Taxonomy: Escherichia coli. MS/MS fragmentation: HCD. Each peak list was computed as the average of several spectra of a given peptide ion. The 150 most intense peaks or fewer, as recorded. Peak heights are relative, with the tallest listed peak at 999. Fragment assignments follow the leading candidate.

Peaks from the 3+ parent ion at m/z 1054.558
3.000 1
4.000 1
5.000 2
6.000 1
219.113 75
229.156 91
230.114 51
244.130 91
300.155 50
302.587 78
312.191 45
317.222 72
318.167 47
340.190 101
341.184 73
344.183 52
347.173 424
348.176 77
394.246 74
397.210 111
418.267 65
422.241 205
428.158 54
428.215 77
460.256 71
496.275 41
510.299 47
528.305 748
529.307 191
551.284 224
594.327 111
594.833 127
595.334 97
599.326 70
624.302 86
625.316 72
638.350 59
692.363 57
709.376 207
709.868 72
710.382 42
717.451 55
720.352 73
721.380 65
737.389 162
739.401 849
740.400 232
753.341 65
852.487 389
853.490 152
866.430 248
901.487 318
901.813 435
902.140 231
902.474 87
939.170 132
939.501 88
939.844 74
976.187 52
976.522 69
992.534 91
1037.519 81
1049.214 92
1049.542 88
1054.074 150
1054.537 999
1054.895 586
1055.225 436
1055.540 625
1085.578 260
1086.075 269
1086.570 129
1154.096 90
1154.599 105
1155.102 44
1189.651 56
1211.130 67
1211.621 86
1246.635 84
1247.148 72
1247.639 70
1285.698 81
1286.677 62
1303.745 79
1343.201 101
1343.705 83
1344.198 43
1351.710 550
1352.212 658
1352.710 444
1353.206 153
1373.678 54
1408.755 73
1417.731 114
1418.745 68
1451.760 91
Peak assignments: 317.22 = y3 +GLK, 418.27 = y4 +T, 717.45 = y7 +SVL, 594.83 = y11^2, 1417.73 = y14 +GGD, 709.38 = y14^2, 1085.58 = y21^2, 1154.10 = y22^2 +H, 1211.13 = y23^2 +N, 1246.64 = y24^2 +A, 1351.71 = y26^2 +PL, 939.17 = y27^3 +L, 219.11 = b2 +FA, 347.17 = b3 +Q, 460.26 = b4 +L, 992.53 = b9, 901.49 = b17^2, 1451.76 = b28^2, 1286.68 = y12-17, 1343.20 = y26-17^2, 348.18 = b3 13C, 595.33 = y11^2 13C, 709.87 = y14^2 13C, 939.50 = y27^3 13C, 939.84 = y27^3 13C2, 1086.08 = y21^2 13C, 1086.57 = y21^2 13C2, 1154.60 = y22^2 13C, 1155.10 = y22^2 13C2, 1211.62 = y23^2 13C, 1247.15 = y24^2 13C, 1247.64 = y24^2 13C2, 1343.71 = y26-17^2 13C, 1344.20 = y26-17^2 13C2, 1352.21 = y26^2 13C, 1352.71 = y26^2 13C2, 1353.21 = y26^2 13C3, 1418.75 = y14 13C
Top candidate: FAQLPLANHPQITVVDGGDERADSVLTGLK (confidence 0.90)
PTMs: none; Formula: C139H225N39O45; Intensity explained: 38%; Order not fixed by the main ion series: F1-A2, P5-L6, P10-D16, G18-D19, E20-D23, S24-L26, L29-K30